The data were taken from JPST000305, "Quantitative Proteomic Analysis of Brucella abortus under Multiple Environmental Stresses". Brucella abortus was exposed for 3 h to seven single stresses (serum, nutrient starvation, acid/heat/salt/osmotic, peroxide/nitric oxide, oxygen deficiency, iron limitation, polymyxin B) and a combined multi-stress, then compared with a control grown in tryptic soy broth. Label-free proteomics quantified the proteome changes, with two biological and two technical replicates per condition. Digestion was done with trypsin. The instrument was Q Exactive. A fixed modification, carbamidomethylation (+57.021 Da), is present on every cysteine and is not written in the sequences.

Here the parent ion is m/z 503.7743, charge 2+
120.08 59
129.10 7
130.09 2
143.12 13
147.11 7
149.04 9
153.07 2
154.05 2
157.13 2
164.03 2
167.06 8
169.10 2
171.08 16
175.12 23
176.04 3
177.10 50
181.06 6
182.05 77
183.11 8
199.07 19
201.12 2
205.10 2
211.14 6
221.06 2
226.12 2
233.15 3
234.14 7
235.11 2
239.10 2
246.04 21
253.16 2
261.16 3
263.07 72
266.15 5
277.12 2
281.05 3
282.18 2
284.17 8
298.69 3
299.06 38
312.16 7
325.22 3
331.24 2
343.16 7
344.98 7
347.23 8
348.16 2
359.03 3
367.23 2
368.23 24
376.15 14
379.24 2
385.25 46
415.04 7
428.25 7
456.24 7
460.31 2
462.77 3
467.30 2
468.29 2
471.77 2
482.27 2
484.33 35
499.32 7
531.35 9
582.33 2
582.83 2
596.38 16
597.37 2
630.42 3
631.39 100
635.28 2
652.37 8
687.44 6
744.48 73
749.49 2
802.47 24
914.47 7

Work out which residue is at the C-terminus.
Arginine, R.

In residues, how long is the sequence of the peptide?
Residues: 8.

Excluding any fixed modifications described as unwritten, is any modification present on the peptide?
Yes. Reportable: oxidation on M2.

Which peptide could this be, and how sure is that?
DM[Oxidation]IFVPLR (high, 99%)

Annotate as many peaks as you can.
175.12: y1, 385.25: y3, 484.33: y4, 631.39: y5, 744.48: y6, 263.07: b2, 376.15: b3, 368.23: y3-NH3, 467.30: y4-NH3, 199.07: b2-CH4SO, 312.16: b3-CH4SO, 348.16: a3, 471.77: p-CH4SO(2+), 211.14: PL internal, 261.16: IF internal, 120.08: immonium F